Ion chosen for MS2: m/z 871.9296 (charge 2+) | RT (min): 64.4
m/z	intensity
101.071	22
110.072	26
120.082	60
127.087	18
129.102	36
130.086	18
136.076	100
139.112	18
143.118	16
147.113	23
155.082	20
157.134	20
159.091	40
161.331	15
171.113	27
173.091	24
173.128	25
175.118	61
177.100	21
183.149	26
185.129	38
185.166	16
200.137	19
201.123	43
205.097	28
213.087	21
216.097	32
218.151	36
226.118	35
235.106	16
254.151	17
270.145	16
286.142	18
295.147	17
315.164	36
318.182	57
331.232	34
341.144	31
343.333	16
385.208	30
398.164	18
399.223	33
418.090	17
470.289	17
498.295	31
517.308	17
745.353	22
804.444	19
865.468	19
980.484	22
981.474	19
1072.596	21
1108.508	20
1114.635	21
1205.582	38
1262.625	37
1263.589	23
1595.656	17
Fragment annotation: immonium Y 136.076, immonium F 120.082, b3 318.182, y2-NH3 201.123, immonium W 159.091, y10 1205.582, y11 1262.625, y1-H2O 129.102, y2 218.151, y3 331.232, int(PQD) 341.144, b2 205.097, y1 147.113, y8 980.484, b7-H2O 745.353, immonium Q 101.071, a2 177.100, y7 865.468, y1-NH3 130.086, y4 517.308
Shortlist:
1. FGIYGPQDYNAWLAK (0.99)
Theoretical neutral mass: 1741.8464 Da | Matched intensity: 44% | Source protein: Uncharacterized protein Rv0559c (Rv0559c, P9WKL3) | Protein's organism: Mycobacterium tuberculosis | Measured neutral mass: 1741.845 Da

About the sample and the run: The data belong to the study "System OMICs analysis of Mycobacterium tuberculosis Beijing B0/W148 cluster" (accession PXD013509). Sample from Mycobacterium tuberculosis. Sample conditions: material: cells; medium: Middlebrook 7H9 with OADC; extract: whole-cell lysate, in-gel trypsin digest. The peptides result from digestion with trypsin. The mass spectrometer was Q Exactive.